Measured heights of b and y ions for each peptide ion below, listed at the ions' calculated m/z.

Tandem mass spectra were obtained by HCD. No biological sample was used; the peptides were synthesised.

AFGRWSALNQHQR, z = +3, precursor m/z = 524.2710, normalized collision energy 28
175.12	25	y1
219.11	11	b2
220.62	18	y3^2
276.13	10	b3
284.65	8	y4^2
303.18	46	y2
341.67	32	y5^2
388.70	11	b7^2
398.21	27	y6^2
432.24	6	b4
433.73	4	y7^2
440.24	71	y3
445.24	8	b8^2
477.25	18	y8^2
502.26	19	b9^2
566.29	11	b10^2
568.30	46	y4
570.29	5	y9^2
618.31	5	b5
634.82	14	b11^2
676.85	100	y11^2
682.34	86	y5
698.85	13	b12^2
705.35	14	b6
750.38	43	y12^2
776.38	81	b7
795.42	11	y6
866.46	4	y7
889.47	39	b8
1003.51	19	b9
1131.57	10	b10

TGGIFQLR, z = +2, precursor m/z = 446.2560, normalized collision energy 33
159.08	26	b2
175.12	16	y1
216.10	32	b3
282.17	2	y4^2
288.20	9	y2
329.18	2	b4
416.26	18	y3
563.33	100	y4
676.41	14	y5
733.44	42	y6
790.46	41	y7

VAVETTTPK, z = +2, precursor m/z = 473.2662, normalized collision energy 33
147.11	18	y1
171.11	90	b2
244.17	93	y2
270.18	7	b3
345.21	23	y3
388.21	4	y7^2
399.22	2	b4
446.26	11	y4
547.31	62	y5
676.35	96	y6
775.42	100	y7
799.42	1	b8
846.46	65	y8

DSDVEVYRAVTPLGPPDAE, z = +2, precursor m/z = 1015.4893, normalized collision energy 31
148.06	1	y1
219.10	1	y2
318.09	12	b3
417.16	6	b4
431.18	18	y4
528.23	100	y5
546.20	7	b5
585.25	39	y6
645.27	3	b6
698.34	3	y7
795.39	41	y8
896.44	16	y9
964.44	5	b8
1035.47	5	b9
1134.54	20	b10
1222.64	4	y12
1235.59	29	b11
1385.71	5	y13
1445.73	11	b13
1484.77	3	y14
1502.75	16	b14
1613.82	2	y15

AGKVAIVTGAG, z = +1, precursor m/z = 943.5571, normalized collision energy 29
257.16	13	b3
305.15	9	y4
356.23	30	b4
404.21	4	y5
427.27	54	b5
517.30	4	y6
540.35	100	b6
588.34	5	y7
639.42	86	b7
740.47	41	b8
797.49	18	b9
815.50	2	y9
868.53	40	b10

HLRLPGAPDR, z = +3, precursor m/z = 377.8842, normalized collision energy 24
175.12	22	y1
194.10	6	y3^2
204.13	6	b3^2
251.15	6	b2
260.67	3	b4^2
306.66	6	y6^2
337.71	6	b6^2
373.23	19	b7^2
387.20	22	y3
441.25	22	y8^2
458.24	3	y4
479.27	22	b9^2
497.79	100	y9^2
515.26	12	y5
520.34	3	b4
612.31	9	y6
745.45	6	b7

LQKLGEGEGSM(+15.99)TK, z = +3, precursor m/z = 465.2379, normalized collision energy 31
147.11	12	y1
241.62	4	y4^2
242.15	27	b2
248.16	24	y2
370.24	22	b3
395.20	11	y3
482.23	16	y4
483.33	5	b4
512.73	3	y10^2
539.25	100	y5
540.35	3	b5
576.78	88	y11^2
624.30	4	b12^2
640.81	19	y12^2
668.29	14	y6
669.39	4	b6
725.31	59	y7
854.36	9	y8
911.38	58	y9
1024.46	42	y10

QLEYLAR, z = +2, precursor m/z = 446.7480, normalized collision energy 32
175.12	35	y1
242.15	5	b2
246.16	44	y2
326.18	3	y5^2
359.24	48	y3
371.19	3	b3
522.30	75	y4
651.35	100	y5
764.43	13	y6

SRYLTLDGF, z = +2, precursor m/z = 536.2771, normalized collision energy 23
166.09	60	y1
223.11	74	y2
244.14	7	b2
338.13	33	y3
367.71	3	b6^2
407.20	4	b3
425.23	7	b7^2
451.22	12	y4
453.74	13	b8^2
520.29	45	b4
552.27	14	y5
621.34	50	b5
665.35	1	y6
734.42	76	b6
828.41	4	y7
849.45	100	b7
906.47	78	b8

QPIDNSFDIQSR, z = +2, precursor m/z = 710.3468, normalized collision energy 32
175.12	27	y1
226.12	4	b2
262.15	37	y2
339.20	10	b3
383.20	3	y6^2
390.21	51	y3
503.29	100	y4
618.32	69	y5
646.32	9	y11^2
765.39	69	y6
852.42	81	y7
966.46	65	y8
1081.49	73	y9
1158.54	2	b10
1194.57	54	y10
1245.57	2	b11
1291.63	3	y11